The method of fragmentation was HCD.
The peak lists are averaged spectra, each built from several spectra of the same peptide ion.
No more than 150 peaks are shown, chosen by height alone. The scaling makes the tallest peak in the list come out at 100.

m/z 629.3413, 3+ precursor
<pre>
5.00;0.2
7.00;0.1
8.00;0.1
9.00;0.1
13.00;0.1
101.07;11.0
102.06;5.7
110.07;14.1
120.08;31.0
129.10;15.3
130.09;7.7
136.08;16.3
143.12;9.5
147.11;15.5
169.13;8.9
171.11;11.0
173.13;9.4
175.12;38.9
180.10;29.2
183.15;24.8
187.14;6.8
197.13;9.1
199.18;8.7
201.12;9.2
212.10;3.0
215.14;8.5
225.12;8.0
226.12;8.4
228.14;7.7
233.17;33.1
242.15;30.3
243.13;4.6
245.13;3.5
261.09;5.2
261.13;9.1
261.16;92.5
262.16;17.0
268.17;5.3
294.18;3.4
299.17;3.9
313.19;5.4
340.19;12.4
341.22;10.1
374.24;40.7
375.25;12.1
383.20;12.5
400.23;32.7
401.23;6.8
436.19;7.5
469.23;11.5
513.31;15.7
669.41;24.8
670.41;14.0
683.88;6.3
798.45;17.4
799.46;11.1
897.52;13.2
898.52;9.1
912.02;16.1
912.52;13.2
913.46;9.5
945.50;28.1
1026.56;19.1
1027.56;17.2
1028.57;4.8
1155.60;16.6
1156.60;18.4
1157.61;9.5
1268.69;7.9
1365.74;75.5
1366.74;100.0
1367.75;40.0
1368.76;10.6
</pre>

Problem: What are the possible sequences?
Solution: LFLM[Oxidation]PLEEVEGVLPGAR (95%)

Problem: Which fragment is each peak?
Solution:
| m/z | ion |
|---|---|
| 175.12 | y1 |
| 400.23 | y4 |
| 513.31 | y5 |
| 669.41 | y7 |
| 798.45 | y8 |
| 897.52 | y9 |
| 1026.56 | y10 |
| 1155.60 | y11 |
| 1268.69 | y12 |
| 1365.74 | y13 |
| 261.16 | b2 |
| 374.24 | b3 |
| 383.20 | y4-NH3 |
| 233.17 | a2 |
| 215.14 | internal LE-CO |
| 225.12 | internal LE-H2O |
| 226.12 | internal PGA |
| 243.13 | internal LE |
| 261.13 | internal LM[Oxidation] |
| 268.17 | internal LPG |
| 340.19 | internal PLE |
| 469.23 | internal PLEE |
| 102.06 | Imm-E |
| 120.08 | Imm-F |
| 262.16 | b2 iso1 |
| 375.25 | b3 iso1 |
| 401.23 | y4 iso1 |
| 670.41 | y7 iso1 |
| 799.46 | y8 iso1 |
| 898.52 | y9 iso1 |
| 1027.56 | y10 iso1 |
| 1028.57 | y10 iso2 |
| 1156.60 | y11 iso1 |
| 1157.61 | y11 iso2 |
| 1366.74 | y13 iso1 |
| 1367.75 | y13 iso2 |
| 1368.76 | y13 iso3 |

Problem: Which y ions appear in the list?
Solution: y1, y4, y5, y7, y8, y9, y10, y11, y12 and y13.

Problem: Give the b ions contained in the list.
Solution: b2 and b3.

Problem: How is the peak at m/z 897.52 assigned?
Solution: Assignment for m/z 897.52: y9, i.e. the last 9 residues (VEGVLPGAR), charge 1+.